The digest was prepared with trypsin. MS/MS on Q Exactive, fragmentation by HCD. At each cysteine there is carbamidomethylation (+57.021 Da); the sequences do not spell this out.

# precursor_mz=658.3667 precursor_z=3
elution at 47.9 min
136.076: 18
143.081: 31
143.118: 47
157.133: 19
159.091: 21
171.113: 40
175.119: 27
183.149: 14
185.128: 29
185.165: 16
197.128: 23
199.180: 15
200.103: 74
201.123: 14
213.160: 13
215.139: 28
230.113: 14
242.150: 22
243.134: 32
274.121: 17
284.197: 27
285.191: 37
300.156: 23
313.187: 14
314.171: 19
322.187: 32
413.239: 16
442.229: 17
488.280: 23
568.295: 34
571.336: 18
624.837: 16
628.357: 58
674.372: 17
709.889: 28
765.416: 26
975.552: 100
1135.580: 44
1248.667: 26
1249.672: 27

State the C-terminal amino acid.
Arginine, symbol R.

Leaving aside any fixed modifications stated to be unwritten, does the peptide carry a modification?
No, none to report.

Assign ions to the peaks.
y1 = 175.119; y4 = 571.336; y5 = 628.357; y6 = 765.416; y8 = 975.552; y8++ = 488.280; y9 = 1135.580; y9++ = 568.295; y10 = 1248.667; y10++ = 624.837; y11++ = 674.372; y12++ = 709.889; b2 = 143.081; b3 = 200.103; b4 = 313.187; b5 = 442.229; a4 = 285.191; internal GL-CO = 143.118; internal IA-CO = 157.133; internal GL = 171.113; internal IA = 185.128; internal VI-CO = 185.165; internal VI = 213.160; internal LE-CO = 215.139; internal AGL = 242.150; internal LE = 243.134; internal IC = 274.121; internal IAV = 284.197; internal GLE = 300.156; internal EIA = 314.171; internal GLEI = 413.239; imm W = 159.091; y10 isotope = 1249.672

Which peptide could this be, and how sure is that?
AAGLEIAVICPLHGPIWR, 0.99

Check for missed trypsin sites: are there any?
Count: 0.

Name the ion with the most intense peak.
The signal at m/z 975.552 is annotated y8: the last 8 residues (PLHGPIWR), charge 1+.

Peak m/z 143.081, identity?
At m/z 143.081 the ion is b2, which denotes the first 2 residues (AA), charge 1+.

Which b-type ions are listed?
b2, b3, b4 and b5.